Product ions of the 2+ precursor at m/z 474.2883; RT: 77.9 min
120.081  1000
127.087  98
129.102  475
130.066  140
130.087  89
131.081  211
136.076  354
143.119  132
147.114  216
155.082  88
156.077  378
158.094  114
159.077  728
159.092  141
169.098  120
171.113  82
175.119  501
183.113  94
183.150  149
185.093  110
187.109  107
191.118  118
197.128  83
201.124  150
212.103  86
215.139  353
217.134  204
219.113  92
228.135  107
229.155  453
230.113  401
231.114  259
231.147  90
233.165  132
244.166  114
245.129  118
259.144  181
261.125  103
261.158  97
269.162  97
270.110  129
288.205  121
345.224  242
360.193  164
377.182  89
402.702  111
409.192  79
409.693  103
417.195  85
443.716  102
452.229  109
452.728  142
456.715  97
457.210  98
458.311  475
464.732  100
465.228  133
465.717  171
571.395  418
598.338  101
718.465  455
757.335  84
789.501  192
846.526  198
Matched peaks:
immonium F: 120.081
a2+: 131.081
internal LG-CO: 143.119
y1-NH3+: 158.094
b2+: 159.077
internal LG: 171.113
y1+: 175.119
internal AF-CO: 191.118
b3-H2O+: 212.103
internal AF: 219.113
b3+: 230.113
internal FL-CO: 233.165
internal FL: 261.158
y2+: 288.205
y3+: 345.224
b4+: 377.182
y4+: 458.311
y5+: 571.395
y6+: 718.465
y7+: 789.501
y8+: 846.526
Assignment: TGAFLLGLR (confidence 0.99)
Formula: C44H74N12O11
Calculated mass: 946.5600 Da
Explained intensity: 47%
Precursor neutral mass: 946.562 Da
Stretches of unproven order: none

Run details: Sample origin: Sporothrix sp. Extracellular vesicles were isolated from two sporotrichosis agents, Sporothrix brasiliensis and Sporothrix schenckii, grown on solid medium, and their protein cargo was characterised by label-free proteomics to find shared and species-specific components. Three biological replicates per species were run, mostly in technical duplicate. For digestion, trypsin was used. Mass spectrometer: Orbitrap Exploris 480. Fragmentation method: HCD.